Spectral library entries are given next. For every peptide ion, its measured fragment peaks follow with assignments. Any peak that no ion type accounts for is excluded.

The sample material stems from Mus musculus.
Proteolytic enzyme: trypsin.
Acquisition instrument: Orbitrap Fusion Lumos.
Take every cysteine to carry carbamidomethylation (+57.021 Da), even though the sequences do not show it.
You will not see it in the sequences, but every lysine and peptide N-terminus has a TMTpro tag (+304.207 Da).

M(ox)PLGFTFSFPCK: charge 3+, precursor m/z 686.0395
120.0813   999 (immonium F)
305.2178   194 (whole tag)
354.7076   118 (y_3^2)
451.3240   313 (y_1)
452.2505   339 (b_1)
611.3538   206 (y_2)
662.3899   106 (b_3)
701.4068   60 (b_4-H2O)
708.4055   339 (y_3)
719.4090   154 (b_4)
949.5235   49 (b_6-H2O)
Confidence in the match: 0.99